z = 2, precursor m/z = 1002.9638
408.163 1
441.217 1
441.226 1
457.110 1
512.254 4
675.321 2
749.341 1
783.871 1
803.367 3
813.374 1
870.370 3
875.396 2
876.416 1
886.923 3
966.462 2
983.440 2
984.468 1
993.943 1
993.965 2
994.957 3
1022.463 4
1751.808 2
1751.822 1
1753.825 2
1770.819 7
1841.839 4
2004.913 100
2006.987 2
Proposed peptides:
- YAFGSDTQLFAEYAHER	99%
Calculated mass: 2003.9014 Da; Mass error: +5.8 ppm; Intensity explained: 84%; Backbone bonds with an ion: 9 of 16; Precursor neutral mass: 2003.913 Da; Residues the ladder does not order: F3-G4, S5-Q8, A11-E12, H15-R17
Peaks accounted for:
408.163 1 unknown
441.217 1 y3
441.226 1 unknown
457.110 1 unknown
512.254 4 y4
675.321 2 y5
749.341 1 unknown
783.871 1 y13++
803.367 3 y14-H2O++
813.374 1 unknown
870.370 3 b8
875.396 2 y7
876.416 1 unknown
886.923 3 unknown
966.462 2 unknown
983.440 2 b9
984.468 1 unknown
993.943 1 precursor-H2O++
993.965 2 unknown
994.957 3 unknown
1022.463 4 y8
1751.808 2 unknown
1751.822 1 unknown
1753.825 2 unknown
1770.819 7 y15
1841.839 4 y16
2004.913 100 precursor
2006.987 2 unknown

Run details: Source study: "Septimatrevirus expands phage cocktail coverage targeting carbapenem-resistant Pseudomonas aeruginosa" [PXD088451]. Proteins extracted in SDT buffer at 95°C, FASP digestion with trypsin, peptides extracted with formic acid/acetonitrile into PEG-preloaded vials; nanoLC (RSLC, 2-column, 108 min) DDA on timsTOF HT. The protease used was trypsin. Measurements were performed with timsTOF HT as the instrument.